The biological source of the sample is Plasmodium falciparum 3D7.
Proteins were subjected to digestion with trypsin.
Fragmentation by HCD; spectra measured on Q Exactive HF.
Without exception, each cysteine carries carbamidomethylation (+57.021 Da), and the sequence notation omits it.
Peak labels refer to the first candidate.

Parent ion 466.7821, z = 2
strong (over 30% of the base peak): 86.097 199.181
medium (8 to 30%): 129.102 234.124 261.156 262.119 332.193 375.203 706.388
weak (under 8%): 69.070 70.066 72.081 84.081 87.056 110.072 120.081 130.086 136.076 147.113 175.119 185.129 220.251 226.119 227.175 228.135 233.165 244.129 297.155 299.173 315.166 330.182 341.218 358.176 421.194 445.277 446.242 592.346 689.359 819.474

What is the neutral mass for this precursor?
Evaluating 2 × (m/z − 1.00728) gives 931.550 Da.

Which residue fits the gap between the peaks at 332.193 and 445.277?
The spacing comes out at 113.084. That corresponds to leucine or isoleucine (L/I), residue mass 113.084.

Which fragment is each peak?
147.113 y1 +K
261.156 y2 +N
332.193 y3 +A
445.277 y4 +I
592.346 y5 +F
706.388 y6 +N
819.474 y7 +I
227.175 b2 +II
341.218 b3 +N
129.102 y1-18
130.086 y1-17
244.129 y2-17
315.166 y3-17
689.359 y6-17
199.181 a2
185.129 int. IA
228.135 int. IN
234.124 int. NF-28
262.119 int. NF
299.173 int. IAN
375.203 int. INF
446.242 int. NFIA
84.081 imm. K-17
86.097 imm. L/I
87.056 imm. N
120.081 imm. F

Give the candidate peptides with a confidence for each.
{"IINFIANK": "99%"}

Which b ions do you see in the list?
b2 and b3.

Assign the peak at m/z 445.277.
The annotation at m/z 445.277 is y4, which stands for the last 4 residues (IANK), charge 1+.

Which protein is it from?
Parasitophorous vacuolar protein 2 (PF3D7_1226900, Q8I5E9), residues 44 to 51.